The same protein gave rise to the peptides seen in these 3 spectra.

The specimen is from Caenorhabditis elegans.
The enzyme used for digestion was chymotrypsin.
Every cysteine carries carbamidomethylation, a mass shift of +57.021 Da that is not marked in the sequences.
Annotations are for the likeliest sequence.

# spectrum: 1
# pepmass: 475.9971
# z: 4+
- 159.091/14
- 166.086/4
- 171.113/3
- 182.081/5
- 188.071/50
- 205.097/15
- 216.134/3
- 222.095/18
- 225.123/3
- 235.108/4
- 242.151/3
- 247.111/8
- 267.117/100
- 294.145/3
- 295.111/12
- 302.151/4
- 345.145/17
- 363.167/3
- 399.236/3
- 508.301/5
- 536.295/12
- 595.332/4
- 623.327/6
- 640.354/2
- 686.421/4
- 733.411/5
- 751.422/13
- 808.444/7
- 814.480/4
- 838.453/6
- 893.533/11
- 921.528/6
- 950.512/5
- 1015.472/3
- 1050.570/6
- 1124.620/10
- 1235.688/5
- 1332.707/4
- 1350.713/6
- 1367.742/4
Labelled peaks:
y1 205.097
b3 399.236
b4 536.295
b5 623.327
b6 751.422
b7 808.444
b8 921.528
b9 1050.570
b11 1235.688
b12 1350.713
b6-H2O 733.411
b12-H2O 1332.707
a4 508.301
a5 595.332
a8 893.533
imm(W) 159.091
First choice: IREHSKGIEGKDQAFW (secure)

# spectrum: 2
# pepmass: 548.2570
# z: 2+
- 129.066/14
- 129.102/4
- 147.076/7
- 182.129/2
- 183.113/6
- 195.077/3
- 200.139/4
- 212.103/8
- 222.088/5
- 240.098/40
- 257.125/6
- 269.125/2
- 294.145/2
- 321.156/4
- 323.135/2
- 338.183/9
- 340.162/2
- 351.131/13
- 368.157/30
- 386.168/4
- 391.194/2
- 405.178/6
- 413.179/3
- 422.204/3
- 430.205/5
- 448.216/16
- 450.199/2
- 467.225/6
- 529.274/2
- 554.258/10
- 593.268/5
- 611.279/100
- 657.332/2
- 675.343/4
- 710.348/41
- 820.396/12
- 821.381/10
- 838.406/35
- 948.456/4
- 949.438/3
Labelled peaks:
y2 338.183
y3 467.225
y4 554.258
y5 611.279
y6 710.348
y7 838.406
b3 386.168
y2-NH3 321.156
y3-NH3 450.199
y5-H2O 593.268
y7-H2O 820.396
y7-NH3 821.381
y8-H2O 948.456
y8-NH3 949.438
b2-H2O 240.098
b3-H2O 368.157
int QQ 257.125
int GSER 430.205
First choice: EQQVGSERY (secure)

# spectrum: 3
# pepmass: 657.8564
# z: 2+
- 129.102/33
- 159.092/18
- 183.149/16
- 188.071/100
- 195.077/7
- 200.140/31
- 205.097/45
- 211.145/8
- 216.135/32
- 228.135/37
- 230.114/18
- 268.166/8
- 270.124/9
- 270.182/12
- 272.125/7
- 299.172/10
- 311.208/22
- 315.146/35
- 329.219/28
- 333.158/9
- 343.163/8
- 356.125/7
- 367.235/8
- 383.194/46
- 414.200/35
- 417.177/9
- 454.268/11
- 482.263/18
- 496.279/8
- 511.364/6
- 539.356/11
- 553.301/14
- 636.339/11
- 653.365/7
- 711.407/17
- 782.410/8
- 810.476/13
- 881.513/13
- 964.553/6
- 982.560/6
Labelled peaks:
y1 205.097
y2 333.158
b2 216.135
b3 329.219
b5 539.356
b7 711.407
b8 810.476
b9 881.513
b10 982.560
y2-H2O 315.146
y3-NH3 417.177
b3-H2O 311.208
b10-H2O 964.553
a5 511.364
int PIG 268.166
int GDV 272.125
int GDVA 343.163
int PIGD 383.194
int PIGDV 482.263
int PIGDVA 553.301
imm(W) 159.092
First choice: SKLPIGDVATQW (secure)

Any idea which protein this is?
T-complex protein 1 subunit eta (cct-7, Q9TZS5).

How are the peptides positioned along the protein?
SKLPIGDVATQW (289-300), EQQVGSERY (348-356), IREHSKGIEGKDQAFW (418-433).

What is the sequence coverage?
37 of 535 residues (7%).